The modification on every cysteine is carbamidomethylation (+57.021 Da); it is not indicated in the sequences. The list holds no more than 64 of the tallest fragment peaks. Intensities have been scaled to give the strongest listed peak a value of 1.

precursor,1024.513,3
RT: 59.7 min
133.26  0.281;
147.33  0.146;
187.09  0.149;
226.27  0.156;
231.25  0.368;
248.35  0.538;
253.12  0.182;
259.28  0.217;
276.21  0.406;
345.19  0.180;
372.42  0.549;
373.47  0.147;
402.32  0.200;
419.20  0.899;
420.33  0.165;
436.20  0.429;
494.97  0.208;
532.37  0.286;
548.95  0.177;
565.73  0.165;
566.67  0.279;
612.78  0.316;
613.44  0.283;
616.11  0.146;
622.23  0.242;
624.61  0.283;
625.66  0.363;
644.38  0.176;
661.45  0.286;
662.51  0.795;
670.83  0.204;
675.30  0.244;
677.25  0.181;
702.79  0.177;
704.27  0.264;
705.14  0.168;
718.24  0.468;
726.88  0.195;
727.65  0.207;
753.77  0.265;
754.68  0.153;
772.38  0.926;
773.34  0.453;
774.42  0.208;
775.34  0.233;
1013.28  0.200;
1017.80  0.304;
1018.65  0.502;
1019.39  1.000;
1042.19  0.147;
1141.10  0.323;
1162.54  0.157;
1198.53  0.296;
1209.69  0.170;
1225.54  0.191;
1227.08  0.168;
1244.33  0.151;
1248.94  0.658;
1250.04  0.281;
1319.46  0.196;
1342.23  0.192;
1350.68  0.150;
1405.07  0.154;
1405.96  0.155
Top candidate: QFCLQNAQHDPLLTGVSSSTNPFRPQK selected as M+1
Posterior probability: 45%
Other possibilities: QFCLQNAQ(deam)HDPLLTGVSSSTNPFRPQK (20%); QFCLQNAQHDPLLTGVSSSTN(deam)PFRPQK (10%); QFCLQN(deam)AQHDPLLTGVSSSTNPFRPQK (5%)
Species: Mus musculus
Peak assignments (first sequence):
  147.33 y1
  248.35 a2
  276.21 b2
  372.42 y3
  373.47 y3+i
  419.20 b3-NH3
  420.33 b3-NH3+i
  436.20 b3
  532.37 b4-NH3
  622.23 b10^2
  675.30 y5
  677.25 b5
  702.79 y13^2
  726.88 b12^2
  753.77 y14^2
  772.38 y6
  773.34 y6+i
  1018.65 prec-H2O^3
  1198.53 b22^2
  1225.54 b10-NH3
  1248.94 y11
  1250.04 y11+i

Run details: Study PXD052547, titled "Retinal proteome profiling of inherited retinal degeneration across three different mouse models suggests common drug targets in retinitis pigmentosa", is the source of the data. The sample analysed here came from Mus musculus. The study profiles the retinal proteome of three inherited retinal degeneration mouse models (rd10, RhoP23H/WT and Rpe65 knockout) against age- and sex-matched wild-type mice to find shared disease pathways and drug targets in retinitis pigmentosa. Cohorts were raised at two institutions and measured in three facilities with data-dependent or data-independent acquisition. The runs here are P23H heterozygous retinas from one data-dependent acquisition cohort. Sample details: material: retina; genotype: RhoP23H/WT heterozygous; health: retinitis pigmentosa model (autosomal dominant). Protease used: trypsin. These are HCD spectra acquired on Orbitrap Fusion Lumos. Fragment m/z values are accurate only to about 0.5.